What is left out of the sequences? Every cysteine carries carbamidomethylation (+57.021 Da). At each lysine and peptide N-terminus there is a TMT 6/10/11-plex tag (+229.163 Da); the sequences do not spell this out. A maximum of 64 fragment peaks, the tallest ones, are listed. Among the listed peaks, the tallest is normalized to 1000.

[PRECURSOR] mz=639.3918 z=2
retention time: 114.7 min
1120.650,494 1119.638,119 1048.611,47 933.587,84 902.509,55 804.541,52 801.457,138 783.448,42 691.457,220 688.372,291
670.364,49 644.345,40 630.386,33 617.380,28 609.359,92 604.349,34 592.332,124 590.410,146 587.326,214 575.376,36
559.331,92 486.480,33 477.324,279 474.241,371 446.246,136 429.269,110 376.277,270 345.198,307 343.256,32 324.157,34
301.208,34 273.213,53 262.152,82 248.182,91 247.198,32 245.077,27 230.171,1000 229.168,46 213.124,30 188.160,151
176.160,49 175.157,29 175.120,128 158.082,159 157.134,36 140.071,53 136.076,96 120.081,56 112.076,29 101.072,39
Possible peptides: {"DELTLTK": "99%"}
Mods: only the fixed ones; Elemental formula: C51[13C]8H102N10[15N]2O18; Calculated mass: 1276.7644 Da; Error: +3.6 ppm; Matched intensity: 63%; Cleavages seen: 6 of 6; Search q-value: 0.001; Protein match: Keratin, type I cytoskeletal 10 (KRT10, P13645); Residues: 260-266; Termini: one end was not made by the enzyme
Annotation: tag ion = 230.171, b2 = 474.241, b1 = 345.198, b4 = 688.372, y2 = 477.324, y1 = 376.277, y4 = 691.457, b3 = 587.326, y3 = 590.410, b5 = 801.457, a2 = 446.246, int(LTLT) = 429.269, a3 = 559.331, y6 = 933.587, b6 = 902.509, y5 = 804.541, b4-H2O = 670.364, b5-H2O = 783.448, p-H2O 2+ = 630.386

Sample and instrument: Species sampled: Mus musculus. Recorded for this sample: material: pancreatic islets; extract: acyl-RAC palmitoylated protein enrichment. Proteolysis was carried out with trypsin. Instrument | Q Exactive HF.